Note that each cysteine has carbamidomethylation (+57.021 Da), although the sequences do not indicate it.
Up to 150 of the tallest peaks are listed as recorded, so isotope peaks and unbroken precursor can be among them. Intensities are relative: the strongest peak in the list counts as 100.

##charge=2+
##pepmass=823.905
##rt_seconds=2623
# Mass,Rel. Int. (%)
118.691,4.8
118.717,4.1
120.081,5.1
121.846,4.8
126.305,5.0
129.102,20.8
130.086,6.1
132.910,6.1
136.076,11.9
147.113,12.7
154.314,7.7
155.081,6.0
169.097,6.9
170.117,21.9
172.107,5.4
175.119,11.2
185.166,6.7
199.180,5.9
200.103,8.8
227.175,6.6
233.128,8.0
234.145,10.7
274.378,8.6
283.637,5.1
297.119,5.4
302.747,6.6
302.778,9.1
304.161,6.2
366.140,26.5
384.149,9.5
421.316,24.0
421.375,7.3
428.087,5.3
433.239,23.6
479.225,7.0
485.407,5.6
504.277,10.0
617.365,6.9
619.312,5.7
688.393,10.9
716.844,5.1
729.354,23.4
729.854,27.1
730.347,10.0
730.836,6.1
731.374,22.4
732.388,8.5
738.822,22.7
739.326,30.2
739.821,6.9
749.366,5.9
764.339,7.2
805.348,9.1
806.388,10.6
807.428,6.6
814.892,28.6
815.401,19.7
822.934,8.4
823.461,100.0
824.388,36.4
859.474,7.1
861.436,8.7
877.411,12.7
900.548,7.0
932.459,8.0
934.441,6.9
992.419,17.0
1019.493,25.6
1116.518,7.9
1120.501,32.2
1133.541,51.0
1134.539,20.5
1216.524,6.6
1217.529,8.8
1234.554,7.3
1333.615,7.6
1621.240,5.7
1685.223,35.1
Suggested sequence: QANSINSAEDLAAQSK
Confidence: almost certain
PTMs: none | Formula: C66H111N21O28 | Theoretical neutral mass: 1645.7907 Da | Cleavages seen: 11 of 15 | Species: Drosophila melanogaster | Order taken from the database: Q1-A2, N3-I5, A13-Q14
Peak labels:
129.102 y1-H2O+
130.086 y1-NH3+
147.113 y1+
172.107 a2+
200.103 b2+
234.145 y2+
297.119 b3-NH3+
384.149 b4-NH3+
433.239 y4+
504.277 y5+
617.365 y6+
732.388 y7+
814.892 p-H2O++
815.401 p-H2O++ isotope
861.436 y8+
932.459 y9+
1019.493 y10+
1116.518 y11-NH3+
1133.541 y11+
1134.539 y11+ isotope

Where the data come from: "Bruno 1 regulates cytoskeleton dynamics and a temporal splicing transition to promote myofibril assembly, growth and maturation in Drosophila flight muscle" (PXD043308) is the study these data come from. The sample derives from Drosophila melanogaster. Sample conditions: material: flight muscle. Cleaved with trypsin. These are HCD spectra acquired on Q Exactive HF.